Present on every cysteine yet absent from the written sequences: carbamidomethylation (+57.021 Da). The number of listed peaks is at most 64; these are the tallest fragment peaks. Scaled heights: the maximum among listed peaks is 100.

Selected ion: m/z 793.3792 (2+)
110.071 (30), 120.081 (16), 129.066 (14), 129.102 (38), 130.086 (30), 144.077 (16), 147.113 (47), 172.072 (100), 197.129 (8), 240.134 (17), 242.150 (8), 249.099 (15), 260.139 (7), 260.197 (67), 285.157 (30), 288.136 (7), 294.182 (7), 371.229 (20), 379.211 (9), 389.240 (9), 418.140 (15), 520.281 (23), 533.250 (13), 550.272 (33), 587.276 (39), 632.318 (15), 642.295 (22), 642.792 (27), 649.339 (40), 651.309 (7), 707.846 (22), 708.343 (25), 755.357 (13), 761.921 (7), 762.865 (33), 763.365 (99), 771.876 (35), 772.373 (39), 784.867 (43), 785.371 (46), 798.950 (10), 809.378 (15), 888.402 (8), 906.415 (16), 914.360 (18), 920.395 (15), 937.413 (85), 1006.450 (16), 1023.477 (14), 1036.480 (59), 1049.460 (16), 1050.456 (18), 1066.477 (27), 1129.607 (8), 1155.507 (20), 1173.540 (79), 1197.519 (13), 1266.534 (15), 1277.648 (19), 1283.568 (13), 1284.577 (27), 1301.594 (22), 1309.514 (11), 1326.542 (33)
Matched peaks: 110.071 = imm(H), 129.102 = y1-H2O, 130.086 = y1-NH3, 144.077 = a1, 147.113 = y1, 172.072 = b1, 242.150 = internal IQ, 260.197 = y2, 285.157 = b2, 371.229 = y3-H2O, 379.211 = internal IQH, 389.240 = y3, 418.140 = internal CQE, 520.281 = y4, 533.250 = b4-NH3, 550.272 = b4, 587.276 = y9²⁺, 632.318 = b5-NH3, 642.295 = y10-H2O²⁺, 642.792 = y10-NH3²⁺, 649.339 = b5, 651.309 = y10²⁺, 707.846 = y11²⁺, 708.343 = y11²⁺ 13C, 784.867 = precursor-NH3²⁺, 785.371 = precursor-NH3²⁺ 13C, 809.378 = b6, 920.395 = b7-NH3, 1036.480 = y8, 1049.460 = b8-NH3, 1050.456 = b8-NH3 13C, 1066.477 = b8, 1173.540 = y9, 1197.519 = b9, 1284.577 = y10-NH3, 1301.594 = y10, 1326.542 = b10
ID: [Carbamyl]-QIQHVCQEMELK - 0.99
Modifications: carbamylation on the N-terminus
Calculated mass: 1584.7388 Da
Mass error: +3.2 ppm
Explained intensity: 66%
Cleavages seen: 10 of 11
Source protein: Zinc finger protein 280D (ZNF280D, Q6N043)
Protein positions: 841-852
Taxon: Homo sapiens
Precursor neutral mass: 1584.744 Da

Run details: Sample origin: Homo sapiens. The sample: strain: U2OS; treatment: hydroxyurea; time: 24 h; extract: His10-SUMO-2 conjugate purification (denaturing). Proteins were subjected to digestion with trypsin. Dissociation method: HCD.